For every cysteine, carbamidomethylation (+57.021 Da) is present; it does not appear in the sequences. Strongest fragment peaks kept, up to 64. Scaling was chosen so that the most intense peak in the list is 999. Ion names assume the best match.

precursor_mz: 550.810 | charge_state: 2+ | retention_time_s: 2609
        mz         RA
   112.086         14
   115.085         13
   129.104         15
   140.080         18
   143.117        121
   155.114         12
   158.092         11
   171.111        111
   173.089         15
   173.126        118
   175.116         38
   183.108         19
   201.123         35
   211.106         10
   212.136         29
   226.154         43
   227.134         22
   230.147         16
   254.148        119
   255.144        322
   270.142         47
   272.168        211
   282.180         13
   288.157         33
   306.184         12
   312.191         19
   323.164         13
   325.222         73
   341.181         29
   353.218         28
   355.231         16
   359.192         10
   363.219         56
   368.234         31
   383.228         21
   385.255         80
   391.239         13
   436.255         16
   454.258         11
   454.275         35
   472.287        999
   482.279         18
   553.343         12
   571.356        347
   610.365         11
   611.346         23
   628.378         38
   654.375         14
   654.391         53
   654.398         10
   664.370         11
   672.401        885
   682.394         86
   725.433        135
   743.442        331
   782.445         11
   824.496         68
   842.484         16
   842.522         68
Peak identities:
175.116 y1 +R
272.168 y2 +P
230.147 b2 +KT
158.092 y1-NH3
255.144 y2-NH3
212.136 b2-H2O
325.222 b3-H2O
112.086 imm(R-NH3)
Likeliest peptide: KTLIPEM[Oxidation]PR
Certainty: probable, 90%
Modified residues: oxidation on M7
Calculated mass: 1099.6060 Da
Explained intensity: 14%
Observed mass: 1099.605 Da
Order taken from the database: K1-T2, L3-M7

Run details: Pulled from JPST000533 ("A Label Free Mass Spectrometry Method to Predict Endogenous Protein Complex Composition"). In terms of species, the sample is from Arabidopsis thaliana. The peptides result from digestion with trypsin.